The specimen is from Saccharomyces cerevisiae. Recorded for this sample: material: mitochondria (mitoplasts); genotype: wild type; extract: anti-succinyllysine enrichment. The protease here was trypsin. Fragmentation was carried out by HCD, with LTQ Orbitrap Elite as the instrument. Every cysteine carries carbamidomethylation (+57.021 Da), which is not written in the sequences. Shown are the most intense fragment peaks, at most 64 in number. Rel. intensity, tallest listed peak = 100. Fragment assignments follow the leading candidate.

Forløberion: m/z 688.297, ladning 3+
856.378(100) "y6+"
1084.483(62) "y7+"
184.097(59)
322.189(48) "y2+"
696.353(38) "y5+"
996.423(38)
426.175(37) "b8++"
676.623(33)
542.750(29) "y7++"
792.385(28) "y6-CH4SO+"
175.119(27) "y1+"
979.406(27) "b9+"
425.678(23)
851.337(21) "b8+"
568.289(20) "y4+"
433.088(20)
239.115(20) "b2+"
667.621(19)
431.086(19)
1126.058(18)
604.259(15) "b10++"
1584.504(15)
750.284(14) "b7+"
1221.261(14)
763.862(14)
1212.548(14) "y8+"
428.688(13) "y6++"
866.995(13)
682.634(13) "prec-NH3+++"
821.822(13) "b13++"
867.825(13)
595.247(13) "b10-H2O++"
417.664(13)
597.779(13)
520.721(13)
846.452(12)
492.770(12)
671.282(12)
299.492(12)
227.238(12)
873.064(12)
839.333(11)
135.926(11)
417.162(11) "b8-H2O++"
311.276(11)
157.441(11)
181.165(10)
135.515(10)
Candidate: THYM[Oxidation]SGGTQK[Succinyl]CQM[Oxidation]VFR
Confidence: very strong, 99%
Modified residues: oxidation on M4, succinylation on K10 and oxidation on M13
Calculated monoisotopic mass: 2061.8707 Da
Matched intensity: 54%
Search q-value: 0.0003
Organism: Saccharomyces cerevisiae
Measured neutral mass: 2061.869 Da